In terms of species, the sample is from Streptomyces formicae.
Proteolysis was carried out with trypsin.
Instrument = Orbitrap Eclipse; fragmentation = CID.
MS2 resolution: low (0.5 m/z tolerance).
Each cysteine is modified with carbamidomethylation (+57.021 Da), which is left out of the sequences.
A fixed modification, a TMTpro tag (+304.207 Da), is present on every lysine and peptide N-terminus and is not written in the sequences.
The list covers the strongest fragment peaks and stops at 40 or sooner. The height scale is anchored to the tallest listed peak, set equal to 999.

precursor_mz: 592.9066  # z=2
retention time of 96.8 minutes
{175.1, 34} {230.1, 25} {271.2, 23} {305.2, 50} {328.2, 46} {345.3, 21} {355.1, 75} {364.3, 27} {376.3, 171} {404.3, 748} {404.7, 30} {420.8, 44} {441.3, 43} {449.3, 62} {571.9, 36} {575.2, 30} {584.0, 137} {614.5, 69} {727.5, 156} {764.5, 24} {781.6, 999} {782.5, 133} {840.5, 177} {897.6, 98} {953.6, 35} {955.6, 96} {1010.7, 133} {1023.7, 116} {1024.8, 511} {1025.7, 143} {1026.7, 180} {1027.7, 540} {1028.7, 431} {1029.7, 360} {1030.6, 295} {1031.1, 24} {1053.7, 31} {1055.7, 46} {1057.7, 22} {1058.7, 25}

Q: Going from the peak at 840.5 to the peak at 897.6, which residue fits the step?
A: For a gap of 57.1, the match is glycine (G), with residue mass 57.0.

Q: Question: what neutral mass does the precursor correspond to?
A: In daltons, 1183.799, from (m/z − 1.00728) × 2.

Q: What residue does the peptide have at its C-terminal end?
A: Arginine [R].

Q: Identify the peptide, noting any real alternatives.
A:
  VPLLLGLR, high

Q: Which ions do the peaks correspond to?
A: 175.1 y1; 271.2 y2-NH3; 328.2 y3-NH3; 345.3 y3; 376.3 a1; 404.3 b1; 441.3 y4-NH3; 584.0 p-H2O²⁺; 614.5 b3; 727.5 b4; 764.5 y7-NH3; 781.6 y7; 782.5 y7 13C; 840.5 b5; 897.6 b6; 1010.7 b7

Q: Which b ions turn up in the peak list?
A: b1, b3, b4, b5, b6 and b7.

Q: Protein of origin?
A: PucR family transcriptional regulator (J4032_24915, A0ABY3WUW6), residues 361 to 368 (not unique: other genes encoding it, 1).

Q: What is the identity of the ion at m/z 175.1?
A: The signal at m/z 175.1 corresponds to y1, namely the last residue (R), charge 1+.

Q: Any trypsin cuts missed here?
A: No.